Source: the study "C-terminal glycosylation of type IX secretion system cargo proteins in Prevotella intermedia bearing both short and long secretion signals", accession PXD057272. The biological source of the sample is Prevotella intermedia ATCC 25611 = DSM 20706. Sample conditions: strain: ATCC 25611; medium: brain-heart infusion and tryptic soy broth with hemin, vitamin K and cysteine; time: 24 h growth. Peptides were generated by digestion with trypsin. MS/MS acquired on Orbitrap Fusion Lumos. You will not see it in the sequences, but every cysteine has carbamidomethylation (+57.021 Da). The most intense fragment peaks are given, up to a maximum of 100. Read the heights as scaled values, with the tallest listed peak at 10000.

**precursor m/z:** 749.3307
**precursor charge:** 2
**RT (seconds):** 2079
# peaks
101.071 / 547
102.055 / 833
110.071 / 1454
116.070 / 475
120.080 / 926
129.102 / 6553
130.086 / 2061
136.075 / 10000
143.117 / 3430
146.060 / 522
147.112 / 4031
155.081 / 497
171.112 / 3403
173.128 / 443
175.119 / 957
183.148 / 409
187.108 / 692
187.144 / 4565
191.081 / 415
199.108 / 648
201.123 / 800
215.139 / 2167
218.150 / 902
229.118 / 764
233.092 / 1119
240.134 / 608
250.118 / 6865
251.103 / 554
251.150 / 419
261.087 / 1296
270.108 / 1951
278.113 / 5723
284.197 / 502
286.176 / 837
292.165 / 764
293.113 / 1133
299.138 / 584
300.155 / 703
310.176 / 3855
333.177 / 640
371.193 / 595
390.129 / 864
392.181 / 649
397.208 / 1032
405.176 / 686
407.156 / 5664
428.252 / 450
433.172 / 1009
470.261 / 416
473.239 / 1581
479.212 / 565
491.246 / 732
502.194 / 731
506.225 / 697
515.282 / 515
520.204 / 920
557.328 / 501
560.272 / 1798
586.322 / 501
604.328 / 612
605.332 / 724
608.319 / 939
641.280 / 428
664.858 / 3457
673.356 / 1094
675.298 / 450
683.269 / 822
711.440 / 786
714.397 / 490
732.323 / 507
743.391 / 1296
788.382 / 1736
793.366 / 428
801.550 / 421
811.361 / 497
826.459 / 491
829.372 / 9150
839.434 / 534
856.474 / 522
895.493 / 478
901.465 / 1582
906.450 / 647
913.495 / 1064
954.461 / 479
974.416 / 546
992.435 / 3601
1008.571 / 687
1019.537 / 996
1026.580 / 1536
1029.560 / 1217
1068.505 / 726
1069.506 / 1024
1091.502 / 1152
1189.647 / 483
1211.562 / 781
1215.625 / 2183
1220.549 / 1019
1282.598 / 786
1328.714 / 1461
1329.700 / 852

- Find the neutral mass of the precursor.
  First m/z − 1.00728, then × 2: 1496.647 Da.

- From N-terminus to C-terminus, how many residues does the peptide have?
  Length: 12 residues.

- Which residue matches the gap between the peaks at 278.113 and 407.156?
  The distance between the peaks is 129.043, which fits the residue mass of glutamate (E), 129.043.

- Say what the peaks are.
  102.055: imm(E), 129.102: y1-H2O, 130.086: y1-NH3, 136.075: imm(Y), 147.112: y1, 155.081: int(PG), 201.123: int(EV-CO), 229.118: int(EV), 233.092: int(YS-H2O), 250.118: a2, 251.103: int(YS), 261.087: b2-NH3, 270.108: int(PGD), 278.113: b2, 292.165: y2-H2O, 293.113: int(YE), 310.176: y2, 390.129: b3-NH3, 392.181: int(YEV), 397.208: y3, 407.156: b3, 433.172: int(YPGD), 506.225: b4, 520.204: int(PGDYS), 560.272: y4, 675.298: y5, 683.269: int(PGDYSY), 732.323: y6, 811.361: y7-H2O, 829.372: y7, 992.435: y8, 1091.502: y9, 1220.549: y10

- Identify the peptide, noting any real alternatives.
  {"NYEVYPGDYSYK": "99%"}
Probable second peptide in the scan: AVLGEKIDSIYYK/2 at m/z 749.91, with 171.112: b2, 284.197: b3, 470.261: b5, 473.239: y3, 586.322: y4, 673.356: y5, 711.440: b7, 788.382: y6, 901.465: y7, 913.495: b9, 1026.580: b10, 1029.560: y8, 1189.647: b11, 1215.625: y10, 1328.714: y11